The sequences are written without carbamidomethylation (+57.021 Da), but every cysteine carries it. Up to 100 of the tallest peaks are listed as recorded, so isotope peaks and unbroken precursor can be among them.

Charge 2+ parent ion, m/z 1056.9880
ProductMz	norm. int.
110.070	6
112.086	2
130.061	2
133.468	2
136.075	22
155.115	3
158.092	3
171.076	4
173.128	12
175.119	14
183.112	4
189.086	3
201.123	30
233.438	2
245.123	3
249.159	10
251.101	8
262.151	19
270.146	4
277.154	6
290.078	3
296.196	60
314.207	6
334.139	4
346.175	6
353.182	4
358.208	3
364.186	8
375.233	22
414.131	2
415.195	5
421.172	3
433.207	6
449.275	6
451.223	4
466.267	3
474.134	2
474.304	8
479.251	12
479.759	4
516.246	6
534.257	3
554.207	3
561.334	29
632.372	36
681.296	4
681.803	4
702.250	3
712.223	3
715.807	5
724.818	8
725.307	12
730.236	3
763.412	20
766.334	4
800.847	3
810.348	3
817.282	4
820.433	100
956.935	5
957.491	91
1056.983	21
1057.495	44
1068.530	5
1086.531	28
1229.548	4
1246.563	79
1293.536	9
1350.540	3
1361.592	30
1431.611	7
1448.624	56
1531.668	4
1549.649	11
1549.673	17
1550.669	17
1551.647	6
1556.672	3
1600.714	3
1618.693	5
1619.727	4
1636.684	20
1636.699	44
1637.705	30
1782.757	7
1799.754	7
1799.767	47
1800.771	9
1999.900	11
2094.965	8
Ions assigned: y1 +R (175.119); y2 +S (262.151); y3 +I (375.233); y4 +V (474.304); y5 +S (561.334); y6 +A (632.372); y7 +M (763.412); y8 +G (820.433); y9 +H (957.491); y9^2 (479.251); y10 +E (1086.531); y11 +C (1246.563); y12 +D (1361.592); y12^2 (681.296); y13 +S (1448.624); y13^2 (724.818); y14 +T (1549.673); y15 +S (1636.699); y16 +Y (1799.767); y17^2 +I (956.935); y18 +S (1999.900); b2 +LS (201.123); b3 +I (314.207); b11 (1293.536); y1-17 (158.092); y2-17 (245.123); y3-17 (358.208); y10-18 (1068.530); y11-17 (1229.548); y13-17 (1431.611); y13-18^2 (715.807); y14-18 (1531.668); y14-18^2 (766.334); y15-18 (1618.693); y15-17^2 (810.348); b2-18 (183.112); b3-18 (296.196); a2 (173.128); p^2 (1056.983); int ST-18 (171.076); int ST (189.086); int IY-28 (249.159); int YS (251.101); int IY (277.154); int CE (290.078); int SIY-18 (346.175); int SIY (364.186); imm(H) (110.070); imm(R-17) (112.086); imm(Y) (136.075); y12^2 isotope (681.803); y14 isotope (1550.669); y15 isotope (1637.705); y16 isotope (1800.771)
Candidate sequences:
1. LSIYSTSDCEHGMASVISR: almost certain
Mods: only the fixed ones
Chemical formula: C87H141N25O32S2
Calculated monoisotopic mass: 2111.9616 Da
Error: -0.1 ppm
Explained intensity: 83%
Backbone bonds with an ion: 18 of 18
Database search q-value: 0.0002
Observed mass: 2111.961 Da
Residues whose order the peaks leave open: none

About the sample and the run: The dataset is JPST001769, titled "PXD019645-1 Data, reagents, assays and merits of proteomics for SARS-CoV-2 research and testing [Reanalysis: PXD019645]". Protease: trypsin. Data were collected on Orbitrap Fusion Lumos.